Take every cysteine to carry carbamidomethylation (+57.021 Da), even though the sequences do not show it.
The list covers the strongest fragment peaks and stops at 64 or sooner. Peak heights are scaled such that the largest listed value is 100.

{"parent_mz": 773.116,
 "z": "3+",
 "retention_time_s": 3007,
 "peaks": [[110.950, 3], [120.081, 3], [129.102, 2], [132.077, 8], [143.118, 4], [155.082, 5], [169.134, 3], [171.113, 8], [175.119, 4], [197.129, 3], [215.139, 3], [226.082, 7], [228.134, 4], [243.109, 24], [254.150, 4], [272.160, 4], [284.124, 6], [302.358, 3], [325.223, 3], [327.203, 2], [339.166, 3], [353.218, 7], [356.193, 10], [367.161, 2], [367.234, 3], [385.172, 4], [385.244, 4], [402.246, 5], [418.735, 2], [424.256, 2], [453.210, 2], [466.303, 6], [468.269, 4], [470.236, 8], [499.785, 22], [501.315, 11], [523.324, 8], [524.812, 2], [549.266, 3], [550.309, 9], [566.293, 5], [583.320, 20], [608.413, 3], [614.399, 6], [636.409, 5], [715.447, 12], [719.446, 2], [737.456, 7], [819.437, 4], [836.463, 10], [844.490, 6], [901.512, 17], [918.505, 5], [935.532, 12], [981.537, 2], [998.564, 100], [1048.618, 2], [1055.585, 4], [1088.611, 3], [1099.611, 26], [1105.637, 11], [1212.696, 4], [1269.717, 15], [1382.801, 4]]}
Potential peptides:
* NQLNLPVGVLGITPGETIVNLR: firm
Intensity explained: 89%
Cleavages seen: 17 of 21
Organism: Legionella pneumophila
Observed mass: 2316.326 Da
Fragment ions:
int LG-CO 143.118
int PG 155.082
int PV-CO 169.134
int LG 171.113
y1 175.119
int PV 197.129
int IT 215.139
b2-NH3 226.082
int LN 228.134
b2 243.109
int PVG 254.150
int GIT 272.160
int PGE 284.124
int IVN 327.203
b3-NH3 339.166
int PVGV 353.218
b3 356.193
int LPVG 367.234
int TPGE 385.172
int LGIT 385.244
y3 402.246
int NLPV 424.256
b4-NH3 453.210
int PVGVL 466.303
b4 470.236
y9++ 499.785
y4 501.315
int PVGVLG 523.324
y10++ 550.309
b5-NH3 566.293
b5 583.320
y5 614.399
y6 715.447
b8-NH3 819.437
b8 836.463
y7 844.490
y8 901.512
b9-NH3 918.505
b9 935.532
y9-NH3 981.537
y9 998.564
b10 1048.618
b11-NH3 1088.611
y10 1099.611
b11 1105.637
y11 1212.696
y12 1269.717
y13 1382.801

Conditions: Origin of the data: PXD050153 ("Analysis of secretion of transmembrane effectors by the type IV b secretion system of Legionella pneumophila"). Organism of origin: Legionella pneumophila. Cleaved with trypsin. Which instrument and fragmentation? Q Exactive and HCD.